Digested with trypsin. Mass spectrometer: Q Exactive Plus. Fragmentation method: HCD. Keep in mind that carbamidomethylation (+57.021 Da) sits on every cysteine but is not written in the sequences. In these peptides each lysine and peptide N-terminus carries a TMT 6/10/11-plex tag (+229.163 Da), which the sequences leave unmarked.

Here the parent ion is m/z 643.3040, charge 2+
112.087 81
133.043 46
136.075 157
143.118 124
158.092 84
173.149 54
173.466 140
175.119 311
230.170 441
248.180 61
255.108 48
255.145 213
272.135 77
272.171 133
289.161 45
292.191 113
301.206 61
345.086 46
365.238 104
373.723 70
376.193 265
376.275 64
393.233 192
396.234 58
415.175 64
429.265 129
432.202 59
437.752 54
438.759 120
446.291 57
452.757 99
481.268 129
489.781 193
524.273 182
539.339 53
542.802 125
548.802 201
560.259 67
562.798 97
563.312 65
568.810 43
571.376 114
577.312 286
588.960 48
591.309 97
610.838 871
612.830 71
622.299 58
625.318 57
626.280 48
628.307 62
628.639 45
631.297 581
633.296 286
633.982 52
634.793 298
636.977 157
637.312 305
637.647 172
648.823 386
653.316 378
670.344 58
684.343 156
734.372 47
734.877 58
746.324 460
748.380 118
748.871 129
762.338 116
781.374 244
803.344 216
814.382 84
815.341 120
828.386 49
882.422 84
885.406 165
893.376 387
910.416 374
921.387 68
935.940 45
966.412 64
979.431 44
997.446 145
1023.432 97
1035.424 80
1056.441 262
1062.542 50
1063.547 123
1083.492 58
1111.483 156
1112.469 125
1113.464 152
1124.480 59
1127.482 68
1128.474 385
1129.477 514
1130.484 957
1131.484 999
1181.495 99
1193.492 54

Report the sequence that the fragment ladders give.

The neutral mass of the precursor (m/z 643.3040, 2+) is 1284.593 Da.

y ladder (C-terminus first), start = water + proton (19.018):
y1 175.119: +156.101 = R
y2 289.161: +114.042 = N
y3 376.193: +87.032 = S
y5 633.296: +257.103 = a gap that could be A + W, or C(+57.02) + P, or E + Q
y6 762.338: +129.042 = E
y7 893.376: +131.038 = M
Final y -> MH+: 392.22 = Y with the terminal +229.16

Start at 1.007 (a proton) and follow the b series from the N-terminus:
b1 393.233: +392.226 = Y with the terminal +229.16
b2 524.273: +131.040 = M
b3 653.316: +129.043 = E
b4 781.374: +128.058 = Q
b5 910.416: +129.042 = E
b6 997.446: +87.030 = S
b7 1111.483: +114.037 = N
Going from the last b ion to the whole peptide (MH+ minus water): 156.11 = R

The peptide comes out as YMEQESNR, calculated mass 1284.597 Da.

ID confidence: 99%
Peaks accounted for:
112.087  R-NH3 immonium
136.075  Y immonium
158.092  y1-NH3
175.119  y1
230.170  intact tag
272.135  y2-NH3
289.161  y2
365.238  a1
376.193  y3
393.233  b1
524.273  b2
625.318  a3
633.296  y5
634.793  precursor-NH3^2
653.316  b3
762.338  y6
781.374  b4
882.422  a5
893.376  y7
910.416  b5
979.431  b6-H2O
997.446  b6
1083.492  a7
1111.483  b7